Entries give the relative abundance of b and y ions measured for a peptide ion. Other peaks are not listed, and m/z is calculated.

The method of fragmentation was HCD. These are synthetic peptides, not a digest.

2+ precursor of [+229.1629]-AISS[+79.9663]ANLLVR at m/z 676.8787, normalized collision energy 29
175.119 100 y(1)
274.187 22 y(2)
301.207 61 b(1)
387.271 26 y(3)
414.291 45 b(2)
500.355 16 y(4)
501.323 12 b(3)
614.398 17 y(5)
685.436 58 y(6)
852.434 3 y(7)
853.402 13 b(6)
939.466 3 y(8)
966.486 8 b(7)
1079.570 9 b(8)
1178.638 9 b(9)

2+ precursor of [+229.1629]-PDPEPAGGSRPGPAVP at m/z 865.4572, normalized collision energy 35
116.071 2 y(1)
442.250 100 b(2)
537.303 2 y(6)
597.309 5 b(10)++
668.345 10 b(4)
758.391 4 b(14)++
780.436 1 y(8)
807.925 9 b(15)++
836.435 2 b(6)
837.458 2 y(9)
893.457 2 b(7)
894.479 3 y(10)
965.516 1 y(11)
1062.569 18 y(12)
1191.612 4 y(13)
1288.664 71 y(14)
1290.664 1 b(11)
1403.691 2 y(15)

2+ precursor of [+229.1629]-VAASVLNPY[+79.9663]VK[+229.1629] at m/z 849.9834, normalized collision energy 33
329.239 36 b(1)
376.276 47 y(1)
400.276 27 b(2)
465.238 1 y(5)++
471.313 28 b(3)
475.344 12 y(2)
558.345 27 b(4)
657.413 42 b(5)
718.374 4 y(3)
770.497 44 b(6)
815.427 100 y(4)
884.540 66 b(7)
929.469 38 y(5)
1042.554 21 y(6)
1141.622 6 y(7)
1224.623 3 b(9)
1228.654 9 y(8)
1299.691 5 y(9)
1323.691 4 b(10)
1370.728 10 y(10)

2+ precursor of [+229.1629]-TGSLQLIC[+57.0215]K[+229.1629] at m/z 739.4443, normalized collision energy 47
331.218 30 b(1)
376.276 45 y(1)
388.239 30 b(2)
475.271 81 b(3)
536.306 53 y(2)
588.355 62 b(4)
649.390 23 y(3)
716.414 100 b(5)
762.474 12 y(4)
829.498 27 b(6)
890.533 6 y(5)
942.582 4 b(7)

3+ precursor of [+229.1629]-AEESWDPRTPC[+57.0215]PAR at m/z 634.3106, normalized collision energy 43
175.119 57 y(1)
246.156 2 y(2)
300.650 4 y(5)++
301.207 17 b(1)
343.209 11 y(3)
429.224 2 y(7)++
430.250 22 b(2)
477.751 100 y(8)++
503.239 4 y(4)
559.292 21 b(3)
600.292 30 y(5)
628.304 3 y(10)++
646.325 15 b(4)
701.340 16 y(6)
832.404 4 b(5)
947.431 19 b(6)

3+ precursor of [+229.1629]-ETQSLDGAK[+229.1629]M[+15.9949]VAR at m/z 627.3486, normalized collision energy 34
175.119 29 y(1)
359.213 14 b(1)
489.292 100 y(7)++
694.893 7 b(9)++
903.462 29 b(6)

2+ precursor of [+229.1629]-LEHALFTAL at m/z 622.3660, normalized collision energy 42
132.102 6 y(1)
203.139 6 y(2)
340.700 100 b(4)++
343.254 8 b(1)
397.242 17 b(5)++
472.297 55 b(2)
609.356 40 b(3)
680.393 32 b(4)
793.477 8 b(5)

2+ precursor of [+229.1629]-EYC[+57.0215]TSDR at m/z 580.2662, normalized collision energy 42
175.119 100 y(1)
290.146 5 y(2)
359.213 37 b(1)
478.226 8 y(4)
522.276 25 b(2)
638.256 9 y(5)
682.307 19 b(3)
783.354 11 b(4)
801.320 23 y(6)
870.386 6 b(5)
985.413 20 b(6)